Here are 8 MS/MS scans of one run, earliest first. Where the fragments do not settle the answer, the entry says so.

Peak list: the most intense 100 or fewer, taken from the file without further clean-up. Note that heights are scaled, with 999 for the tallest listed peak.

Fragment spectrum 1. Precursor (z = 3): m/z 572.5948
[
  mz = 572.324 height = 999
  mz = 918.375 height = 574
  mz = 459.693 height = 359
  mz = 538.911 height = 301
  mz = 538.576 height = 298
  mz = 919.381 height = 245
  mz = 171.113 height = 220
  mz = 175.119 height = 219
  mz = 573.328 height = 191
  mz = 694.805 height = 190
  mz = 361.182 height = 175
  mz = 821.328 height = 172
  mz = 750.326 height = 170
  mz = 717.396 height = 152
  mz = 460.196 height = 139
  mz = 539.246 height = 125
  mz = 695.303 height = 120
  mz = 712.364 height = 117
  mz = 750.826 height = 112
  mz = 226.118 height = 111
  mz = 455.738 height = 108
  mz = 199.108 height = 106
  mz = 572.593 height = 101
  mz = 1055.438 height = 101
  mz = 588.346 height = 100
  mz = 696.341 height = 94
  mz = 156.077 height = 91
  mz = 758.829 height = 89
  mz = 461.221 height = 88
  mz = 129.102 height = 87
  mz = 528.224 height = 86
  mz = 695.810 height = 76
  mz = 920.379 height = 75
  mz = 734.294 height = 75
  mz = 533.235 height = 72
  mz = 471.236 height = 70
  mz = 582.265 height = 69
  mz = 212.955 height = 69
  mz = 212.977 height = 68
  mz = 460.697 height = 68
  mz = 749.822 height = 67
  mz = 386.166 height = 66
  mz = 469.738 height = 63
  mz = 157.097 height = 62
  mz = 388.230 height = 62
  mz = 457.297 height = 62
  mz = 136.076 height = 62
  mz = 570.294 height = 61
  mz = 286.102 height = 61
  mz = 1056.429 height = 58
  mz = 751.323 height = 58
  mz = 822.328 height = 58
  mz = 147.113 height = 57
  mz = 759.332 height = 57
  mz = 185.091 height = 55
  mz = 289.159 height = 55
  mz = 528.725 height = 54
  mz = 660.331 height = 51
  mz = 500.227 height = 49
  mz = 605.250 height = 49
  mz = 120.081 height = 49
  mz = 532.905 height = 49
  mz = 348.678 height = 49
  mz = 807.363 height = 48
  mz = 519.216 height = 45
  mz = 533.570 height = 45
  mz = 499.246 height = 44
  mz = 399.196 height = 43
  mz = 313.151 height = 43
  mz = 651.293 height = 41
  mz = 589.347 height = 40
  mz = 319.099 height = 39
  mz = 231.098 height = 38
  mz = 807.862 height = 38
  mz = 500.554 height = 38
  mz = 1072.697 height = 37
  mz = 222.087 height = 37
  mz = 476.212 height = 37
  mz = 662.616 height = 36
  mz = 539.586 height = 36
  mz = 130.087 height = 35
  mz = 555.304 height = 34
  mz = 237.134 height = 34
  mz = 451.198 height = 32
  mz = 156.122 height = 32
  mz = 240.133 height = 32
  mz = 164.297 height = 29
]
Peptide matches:
1. TPQSFVHPSEEDGER as its M+1 isotope, high, 99%
Organism: Bos taurus
Measured neutral mass: 1714.763 Da (M+1 peak)
Peak labels:
immonium F: 120.081
internal-PS-CO: 157.097
a2: 171.113
y1: 175.119
internal-PS: 185.091
b2: 199.108
internal-PQ: 226.118
internal-VH: 237.134
internal-PQS: 313.151
y3: 361.182
b7 2+: 399.196
y8 2+: 459.693
y8 2+ isotope: 460.196
y8 2+ 2nd isotope: 460.697
internal-SFVH: 471.236
y4: 476.212
y9-H2O 2+: 519.216
y9 2+: 528.224
y9 2+ isotope: 528.725
y14 3+: 538.576
y14 3+ isotope: 538.911
y14 3+ 2nd isotope: 539.246
y14 3+ 3rd isotope: 539.586
y5: 605.250
y11 2+: 651.293
b6: 660.331
y12 2+: 694.805
y12 2+ isotope: 695.303
y12 2+ 2nd isotope: 695.810
internal-PQSFVH: 696.341
y6: 734.294
y13-H2O 2+: 749.822
y13-NH3 2+: 750.326
y13-NH3 2+ isotope: 750.826
y13-NH3 2+ 2nd isotope: 751.323
y13 2+: 758.829
y13 2+ isotope: 759.332
y14 2+: 807.363
y14 2+ isotope: 807.862
y7: 821.328
y7 isotope: 822.328
y8: 918.375
y8 isotope: 919.381
y8 2nd isotope: 920.379
y9: 1055.438

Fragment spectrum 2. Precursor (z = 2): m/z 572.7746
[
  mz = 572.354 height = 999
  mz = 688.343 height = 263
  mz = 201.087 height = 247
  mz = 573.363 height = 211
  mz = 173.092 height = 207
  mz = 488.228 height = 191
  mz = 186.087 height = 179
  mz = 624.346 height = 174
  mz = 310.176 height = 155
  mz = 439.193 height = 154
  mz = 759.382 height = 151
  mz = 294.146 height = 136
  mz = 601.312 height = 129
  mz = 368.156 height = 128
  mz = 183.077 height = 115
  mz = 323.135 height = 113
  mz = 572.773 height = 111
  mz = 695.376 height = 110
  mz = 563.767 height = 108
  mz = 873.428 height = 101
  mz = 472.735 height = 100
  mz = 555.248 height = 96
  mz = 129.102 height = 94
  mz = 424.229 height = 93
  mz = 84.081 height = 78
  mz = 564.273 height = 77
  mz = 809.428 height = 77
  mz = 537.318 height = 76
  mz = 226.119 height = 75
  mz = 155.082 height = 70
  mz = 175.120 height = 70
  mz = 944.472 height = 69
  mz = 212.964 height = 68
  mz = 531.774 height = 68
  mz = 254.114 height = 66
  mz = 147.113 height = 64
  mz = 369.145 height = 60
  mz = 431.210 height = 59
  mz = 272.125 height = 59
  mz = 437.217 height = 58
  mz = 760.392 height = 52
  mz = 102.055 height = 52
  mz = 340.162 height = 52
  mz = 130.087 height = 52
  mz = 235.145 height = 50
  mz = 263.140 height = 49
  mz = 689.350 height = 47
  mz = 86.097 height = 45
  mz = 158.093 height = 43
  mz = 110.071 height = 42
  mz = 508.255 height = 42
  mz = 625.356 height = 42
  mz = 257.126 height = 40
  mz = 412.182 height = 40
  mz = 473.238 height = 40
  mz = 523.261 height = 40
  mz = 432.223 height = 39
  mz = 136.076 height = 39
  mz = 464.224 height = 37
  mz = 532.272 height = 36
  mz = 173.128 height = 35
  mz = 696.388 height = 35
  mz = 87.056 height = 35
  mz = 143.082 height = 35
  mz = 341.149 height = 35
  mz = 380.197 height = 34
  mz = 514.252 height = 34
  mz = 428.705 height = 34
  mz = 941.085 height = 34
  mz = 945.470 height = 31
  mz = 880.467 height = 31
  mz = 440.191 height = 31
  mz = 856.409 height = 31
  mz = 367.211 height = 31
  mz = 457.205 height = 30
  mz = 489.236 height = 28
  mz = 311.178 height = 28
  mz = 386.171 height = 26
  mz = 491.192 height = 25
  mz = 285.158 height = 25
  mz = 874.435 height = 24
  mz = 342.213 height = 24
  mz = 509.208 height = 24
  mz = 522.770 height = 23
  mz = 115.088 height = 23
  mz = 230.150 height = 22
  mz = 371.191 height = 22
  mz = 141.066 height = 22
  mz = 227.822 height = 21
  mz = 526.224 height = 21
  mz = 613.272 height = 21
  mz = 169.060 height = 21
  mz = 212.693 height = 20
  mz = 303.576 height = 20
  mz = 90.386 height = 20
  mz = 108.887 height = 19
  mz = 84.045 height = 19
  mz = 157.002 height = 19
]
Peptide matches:
1. EAANASLGHM[Oxidation]K, high, 98%
Precursor mass error: +0.3 ppm
Organism: Bos taurus
Measured neutral mass: 1143.535 Da
Peak labels:
immonium E-H2O: 84.045
immonium K-NH3: 84.081
immonium L/I: 86.097
immonium N: 87.056
a1: 102.055
immonium H: 110.071
internal-AA-CO: 115.088
y1-H2O: 129.102
y1-NH3: 130.087
internal-AA: 143.082
y1: 147.113
internal-AN-CO: 158.093
a2: 173.092
b2-H2O: 183.077
internal-AN: 186.087
b2: 201.087
y2-CH4SO: 230.150
b3-H2O: 254.114
internal-AAN: 257.126
b3: 272.125
y2: 294.146
y3-CH4SO: 367.211
b4-H2O: 368.156
b4-NH3: 369.145
y7-H2O 2+: 371.191
y7 2+: 380.197
b4: 386.171
y4-CH4SO: 424.229
y8-NH3 2+: 428.705
y3: 431.210
y8 2+: 437.217
b5-H2O: 439.193
b5: 457.205
y9-NH3 2+: 464.224
y9 2+: 472.735
y9 2+ isotope: 473.238
y4: 488.228
y10 2+: 508.255
b6-H2O: 526.224
y5-CH4SO: 537.318
p-H2O 2+: 563.767
p-H2O 2+ isotope: 564.273
p 2+: 572.773
y5: 601.312
y6-CH4SO: 624.346
y6: 688.343
y6 isotope: 689.350
y7: 759.382
y7 isotope: 760.392
y8-CH4SO: 809.428
y8-NH3: 856.409
y8: 873.428
y8 isotope: 874.435
y9-CH4SO: 880.467
y9: 944.472
y9 isotope: 945.470

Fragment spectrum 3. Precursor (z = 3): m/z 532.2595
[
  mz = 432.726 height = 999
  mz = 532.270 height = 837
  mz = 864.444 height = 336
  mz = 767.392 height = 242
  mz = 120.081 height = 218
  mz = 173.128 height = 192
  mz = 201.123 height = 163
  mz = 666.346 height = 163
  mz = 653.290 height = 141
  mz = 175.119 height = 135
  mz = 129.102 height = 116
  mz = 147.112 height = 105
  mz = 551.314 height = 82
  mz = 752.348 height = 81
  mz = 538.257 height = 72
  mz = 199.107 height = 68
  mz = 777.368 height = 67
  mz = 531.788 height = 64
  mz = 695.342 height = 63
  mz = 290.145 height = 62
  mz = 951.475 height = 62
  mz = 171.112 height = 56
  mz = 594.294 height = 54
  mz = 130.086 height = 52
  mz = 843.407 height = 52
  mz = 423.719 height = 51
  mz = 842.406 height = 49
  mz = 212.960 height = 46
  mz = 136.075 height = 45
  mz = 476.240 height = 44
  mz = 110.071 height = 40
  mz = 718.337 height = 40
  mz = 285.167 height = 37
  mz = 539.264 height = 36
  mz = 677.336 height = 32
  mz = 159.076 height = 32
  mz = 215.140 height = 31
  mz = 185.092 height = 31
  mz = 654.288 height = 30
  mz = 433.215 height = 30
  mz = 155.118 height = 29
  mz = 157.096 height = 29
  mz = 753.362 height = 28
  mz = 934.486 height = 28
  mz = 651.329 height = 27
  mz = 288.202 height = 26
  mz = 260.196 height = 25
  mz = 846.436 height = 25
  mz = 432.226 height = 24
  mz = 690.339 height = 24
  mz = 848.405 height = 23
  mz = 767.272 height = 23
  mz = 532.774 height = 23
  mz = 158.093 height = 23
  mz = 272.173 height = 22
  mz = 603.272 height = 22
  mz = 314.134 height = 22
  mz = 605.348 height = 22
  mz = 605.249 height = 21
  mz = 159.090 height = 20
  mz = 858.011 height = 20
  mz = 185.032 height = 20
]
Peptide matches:
1. RQPPDTFVDSFER as its M+1 isotope, high, 99%
Organism: Bos taurus
Measured neutral mass: 1593.757 Da (M+1 peak)
Peak labels:
immonium F: 120.081
y1-NH3: 158.093
y1: 175.119
b2: 285.167
internal-PDT: 314.134
y3-H2O: 433.215
y4: 538.257
y4 isotope: 539.264
b5: 594.294
y5: 653.290
y5 isotope: 654.288
b6-H2O: 677.336
b6: 695.342
y6: 752.348
b7: 842.406
b7 isotope: 843.407

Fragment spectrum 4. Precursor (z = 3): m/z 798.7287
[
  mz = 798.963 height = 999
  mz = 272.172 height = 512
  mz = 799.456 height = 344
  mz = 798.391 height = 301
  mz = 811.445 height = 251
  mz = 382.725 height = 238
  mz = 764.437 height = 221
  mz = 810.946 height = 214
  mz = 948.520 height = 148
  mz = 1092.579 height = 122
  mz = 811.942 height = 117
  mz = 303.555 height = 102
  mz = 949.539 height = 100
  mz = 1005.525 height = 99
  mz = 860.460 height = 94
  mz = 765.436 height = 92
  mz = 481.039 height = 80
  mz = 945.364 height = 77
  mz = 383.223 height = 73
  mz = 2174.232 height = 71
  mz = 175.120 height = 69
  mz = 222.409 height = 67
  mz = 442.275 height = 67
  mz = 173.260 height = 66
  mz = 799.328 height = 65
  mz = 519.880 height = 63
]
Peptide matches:
1. LGYDTGPPDTQGVSGPSPPQGLPR as its M+1 isotope, fairly high, 90%
Organism: Bos taurus
Measured neutral mass: 2393.164 Da (M+1 peak)
Peak labels:
y1: 175.120
y2: 272.172
y7 2+: 382.725
y7 2+ isotope: 383.223
y4: 442.275
y7: 764.437
y7 isotope: 765.436
p 3+: 798.391
y9: 948.520
y11: 1092.579

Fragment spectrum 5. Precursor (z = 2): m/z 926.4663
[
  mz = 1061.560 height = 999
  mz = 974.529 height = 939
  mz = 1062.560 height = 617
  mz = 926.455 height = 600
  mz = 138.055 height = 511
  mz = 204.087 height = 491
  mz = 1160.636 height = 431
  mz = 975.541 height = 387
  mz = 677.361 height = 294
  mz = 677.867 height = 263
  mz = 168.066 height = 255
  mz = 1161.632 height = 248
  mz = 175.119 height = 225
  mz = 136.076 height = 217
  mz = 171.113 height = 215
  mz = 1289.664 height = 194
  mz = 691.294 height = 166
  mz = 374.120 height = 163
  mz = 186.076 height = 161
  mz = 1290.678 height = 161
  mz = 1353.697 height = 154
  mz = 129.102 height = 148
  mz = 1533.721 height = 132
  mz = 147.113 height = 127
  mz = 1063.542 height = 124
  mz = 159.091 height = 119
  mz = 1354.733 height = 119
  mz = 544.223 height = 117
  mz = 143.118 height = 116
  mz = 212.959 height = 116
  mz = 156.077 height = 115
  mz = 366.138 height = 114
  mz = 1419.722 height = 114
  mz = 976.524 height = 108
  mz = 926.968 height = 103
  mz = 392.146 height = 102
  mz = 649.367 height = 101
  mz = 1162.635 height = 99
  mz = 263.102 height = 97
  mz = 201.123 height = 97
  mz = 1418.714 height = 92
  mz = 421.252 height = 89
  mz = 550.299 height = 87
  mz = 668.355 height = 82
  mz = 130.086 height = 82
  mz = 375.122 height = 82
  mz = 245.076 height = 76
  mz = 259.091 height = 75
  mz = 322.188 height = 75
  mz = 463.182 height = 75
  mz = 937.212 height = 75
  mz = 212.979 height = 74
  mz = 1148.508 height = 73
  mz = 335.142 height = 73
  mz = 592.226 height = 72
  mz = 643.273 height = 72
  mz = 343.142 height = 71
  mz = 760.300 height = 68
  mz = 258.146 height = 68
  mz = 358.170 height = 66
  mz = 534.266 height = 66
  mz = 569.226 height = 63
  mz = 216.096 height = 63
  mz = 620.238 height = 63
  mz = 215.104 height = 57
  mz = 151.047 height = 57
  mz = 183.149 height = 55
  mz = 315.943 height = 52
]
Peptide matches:
1. VAFDEEVSPEVVEVFR as its M+1 isotope, high, 99%
Organism: Bos taurus
Measured neutral mass: 1850.918 Da (M+1 peak)
Peak labels:
a2: 143.118
b2: 171.113
y1: 175.119
internal-DE: 245.076
internal-EE: 259.091
internal-FD: 263.102
y2: 322.188
internal-DEE: 374.120
internal-DEE isotope: 375.122
internal-FDE: 392.146
y3: 421.252
internal-AFDE: 463.182
y4: 550.299
y5: 649.367
b6: 691.294
y8: 974.529
y9: 1061.560
y9 isotope: 1062.560
y10: 1160.636
y10 isotope: 1161.632
y10 2nd isotope: 1162.635
y11: 1289.664
y11 isotope: 1290.678
y12: 1418.714
y12 isotope: 1419.722

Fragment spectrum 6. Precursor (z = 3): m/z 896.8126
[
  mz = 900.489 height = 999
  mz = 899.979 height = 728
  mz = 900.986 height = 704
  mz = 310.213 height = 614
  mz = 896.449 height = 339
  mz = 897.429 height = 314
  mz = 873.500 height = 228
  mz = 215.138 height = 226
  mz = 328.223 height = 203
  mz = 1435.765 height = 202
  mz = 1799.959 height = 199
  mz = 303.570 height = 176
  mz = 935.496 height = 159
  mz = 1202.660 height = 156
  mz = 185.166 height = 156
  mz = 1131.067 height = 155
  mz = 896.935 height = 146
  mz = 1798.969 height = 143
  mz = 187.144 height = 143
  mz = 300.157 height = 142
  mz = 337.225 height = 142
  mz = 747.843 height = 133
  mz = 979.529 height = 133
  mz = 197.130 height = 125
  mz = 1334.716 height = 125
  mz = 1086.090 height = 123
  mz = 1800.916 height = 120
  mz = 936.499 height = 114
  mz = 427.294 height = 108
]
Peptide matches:
1. LTLVC[Propionamide]ESAPGPITMDLTGDLEALKK as its M+2 isotope, fairly high, 90%
Measured neutral mass: 2687.416 Da (M+2 peak)
Peak labels:
a2: 187.144
b2-H2O: 197.130
b2: 215.138
b3-H2O: 310.213
b3: 328.223
b4: 427.294
y8: 873.500
y17 2+: 899.979
y18 2+: 935.496
y11: 1202.660
y17: 1798.969
y17 isotope: 1799.959

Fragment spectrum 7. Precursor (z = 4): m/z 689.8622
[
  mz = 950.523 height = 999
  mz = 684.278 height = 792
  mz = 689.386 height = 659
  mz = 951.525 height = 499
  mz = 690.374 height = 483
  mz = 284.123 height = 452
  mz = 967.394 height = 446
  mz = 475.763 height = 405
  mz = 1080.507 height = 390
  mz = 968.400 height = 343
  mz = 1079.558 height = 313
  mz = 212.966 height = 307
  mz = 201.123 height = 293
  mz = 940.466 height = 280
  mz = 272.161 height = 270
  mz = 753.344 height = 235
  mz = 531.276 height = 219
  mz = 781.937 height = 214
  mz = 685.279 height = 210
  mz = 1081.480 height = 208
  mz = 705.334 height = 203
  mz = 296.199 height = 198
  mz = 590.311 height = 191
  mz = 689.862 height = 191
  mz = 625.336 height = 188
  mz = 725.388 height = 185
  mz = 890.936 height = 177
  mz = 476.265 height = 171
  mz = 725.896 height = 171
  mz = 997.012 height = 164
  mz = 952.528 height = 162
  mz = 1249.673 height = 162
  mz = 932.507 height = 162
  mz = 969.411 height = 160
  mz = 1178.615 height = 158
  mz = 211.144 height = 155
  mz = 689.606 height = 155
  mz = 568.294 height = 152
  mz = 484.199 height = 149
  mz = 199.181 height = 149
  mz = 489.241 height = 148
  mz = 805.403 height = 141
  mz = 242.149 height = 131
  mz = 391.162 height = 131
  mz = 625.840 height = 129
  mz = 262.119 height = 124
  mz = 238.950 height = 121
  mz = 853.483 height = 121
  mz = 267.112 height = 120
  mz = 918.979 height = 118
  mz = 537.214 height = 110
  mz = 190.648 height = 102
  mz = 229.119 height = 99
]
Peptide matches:
1. M[Oxidation]FQNFPADLLLSLAVEPLTAHFHK as its M+1 isotope, fairly high, 90%
Organism: Bos taurus
Measured neutral mass: 2755.420 Da (M+1 peak)
Peak labels:
internal-LS: 201.123
internal-PL: 211.144
internal-DL: 229.119
internal-NF: 262.119
a2: 267.112
internal-SLA: 272.161
internal-PAD: 284.123
y8 2+: 475.763
y8 2+ isotope: 476.265
y9-H2O 2+: 531.276
b4: 537.214
y4: 568.294
y11 2+: 625.336
y11 2+ isotope: 625.840
b5: 684.278
b5 isotope: 685.279
p 4+: 689.606
p 4+ isotope: 689.862
y13 2+: 725.388
y13 2+ isotope: 725.896
y14 2+: 781.937
y7: 853.483
y8-H2O: 932.507
y8: 950.523
y8 isotope: 951.525
y8 2nd isotope: 952.528
b8: 967.394
b8 isotope: 968.400
b8 2nd isotope: 969.411
y9: 1079.558
y10: 1178.615
y11: 1249.673

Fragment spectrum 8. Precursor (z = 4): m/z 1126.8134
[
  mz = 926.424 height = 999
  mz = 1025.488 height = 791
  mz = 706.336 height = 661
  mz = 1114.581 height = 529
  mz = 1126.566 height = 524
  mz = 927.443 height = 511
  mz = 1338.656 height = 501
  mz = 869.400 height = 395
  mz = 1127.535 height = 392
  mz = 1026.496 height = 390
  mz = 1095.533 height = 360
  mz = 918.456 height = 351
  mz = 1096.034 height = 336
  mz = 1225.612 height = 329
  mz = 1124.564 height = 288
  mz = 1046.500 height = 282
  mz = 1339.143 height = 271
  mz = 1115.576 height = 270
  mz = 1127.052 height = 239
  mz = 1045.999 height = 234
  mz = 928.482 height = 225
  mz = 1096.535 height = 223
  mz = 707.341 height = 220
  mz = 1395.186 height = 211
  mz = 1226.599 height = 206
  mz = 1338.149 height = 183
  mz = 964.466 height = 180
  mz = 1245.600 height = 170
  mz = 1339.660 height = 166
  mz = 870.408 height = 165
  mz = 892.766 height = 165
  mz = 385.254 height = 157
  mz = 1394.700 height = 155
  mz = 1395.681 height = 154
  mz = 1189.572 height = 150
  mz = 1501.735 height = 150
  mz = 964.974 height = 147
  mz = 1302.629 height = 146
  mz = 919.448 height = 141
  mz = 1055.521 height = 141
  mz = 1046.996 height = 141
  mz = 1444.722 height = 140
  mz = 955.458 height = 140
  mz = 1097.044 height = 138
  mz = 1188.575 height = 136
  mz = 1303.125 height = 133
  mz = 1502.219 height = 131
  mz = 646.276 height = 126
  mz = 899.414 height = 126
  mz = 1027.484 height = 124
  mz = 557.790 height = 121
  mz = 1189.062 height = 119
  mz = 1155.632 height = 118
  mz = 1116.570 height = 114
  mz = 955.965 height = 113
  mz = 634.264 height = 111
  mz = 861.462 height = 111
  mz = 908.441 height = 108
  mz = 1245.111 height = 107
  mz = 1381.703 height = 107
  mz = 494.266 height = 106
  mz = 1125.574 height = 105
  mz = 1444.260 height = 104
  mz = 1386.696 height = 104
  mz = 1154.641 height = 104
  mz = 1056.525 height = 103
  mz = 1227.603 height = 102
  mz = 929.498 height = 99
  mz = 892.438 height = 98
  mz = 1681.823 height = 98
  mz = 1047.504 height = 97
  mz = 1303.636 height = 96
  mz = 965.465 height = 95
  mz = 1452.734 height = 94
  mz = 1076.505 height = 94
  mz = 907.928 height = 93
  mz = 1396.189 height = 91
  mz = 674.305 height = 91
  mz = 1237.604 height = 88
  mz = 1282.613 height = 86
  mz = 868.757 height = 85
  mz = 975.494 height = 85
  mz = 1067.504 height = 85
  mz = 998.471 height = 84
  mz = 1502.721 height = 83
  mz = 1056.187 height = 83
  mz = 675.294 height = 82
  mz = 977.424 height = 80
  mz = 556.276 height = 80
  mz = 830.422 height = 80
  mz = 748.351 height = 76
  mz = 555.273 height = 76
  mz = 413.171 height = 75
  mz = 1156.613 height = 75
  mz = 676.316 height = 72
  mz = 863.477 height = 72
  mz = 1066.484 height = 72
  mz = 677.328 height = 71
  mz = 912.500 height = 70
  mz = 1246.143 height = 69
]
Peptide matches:
1. SSHLHWGIPVPGDDSQTIYVWLDALVNYLTVVGYPDAEFK as its M+2 isotope, medium, 75%
2. SSHLHWGIPVPGDDSQTIYVWLDALVN[Deamidated]YLTVVGYPDAEFK as its M+1 isotope, very low, 25%
The 1 Da shift has two readings: isotope or deamidation.
Organism: Bos taurus
Measured neutral mass: 4503.224 Da (M+2 peak)
Peak labels, assuming the first:
y4: 494.266
b10 2+: 557.790
y6: 706.336
y6 isotope: 707.341
b6: 748.351
b22 3+: 830.422
b23 3+: 868.757
y7: 869.400
y7 isotope: 870.408
b24 3+: 892.438
b24 3+ isotope: 892.766
b17-NH3 2+: 899.414
b17 2+: 907.928
b8: 918.456
y8: 926.424
b18-H2O 2+: 955.458
b18-H2O 2+ isotope: 955.965
b18 2+: 964.466
b18 2+ isotope: 964.974
y9: 1025.488
y9 isotope: 1026.496
b19 2+: 1045.999
b19 2+ isotope: 1046.500
b19 2+ 2nd isotope: 1046.996
b19 2+ 3rd isotope: 1047.504
b28 3+: 1055.521
b20 2+: 1095.533
b20 2+ isotope: 1096.034
b20 2+ 2nd isotope: 1096.535
b20 2+ 3rd isotope: 1097.044
b10: 1114.581
b10 isotope: 1115.576
b10 2nd isotope: 1116.570
y10: 1124.564
y10 isotope: 1125.574
b21 2+: 1188.575
y11: 1225.612
b22 2+: 1245.111
b23 2+: 1302.629
b23 2+ isotope: 1303.125
b23 2+ 2nd isotope: 1303.636
b24 2+: 1338.149
b24 2+ isotope: 1338.656
y24-NH3 2+: 1386.696
b25 2+: 1394.700
b39 3+: 1452.734
y13: 1501.735

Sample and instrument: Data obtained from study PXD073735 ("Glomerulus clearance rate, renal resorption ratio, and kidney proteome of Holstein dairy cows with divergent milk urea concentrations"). Organism(s): Bos taurus. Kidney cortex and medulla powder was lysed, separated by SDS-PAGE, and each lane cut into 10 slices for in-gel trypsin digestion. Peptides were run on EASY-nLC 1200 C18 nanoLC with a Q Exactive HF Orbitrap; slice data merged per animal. The sample: strain: German Holstein; material: kidney cortex and medulla; medium: total mixed ration, 15% crude protein. Protease: trypsin. What were the spectra measured on? Q Exactive HF.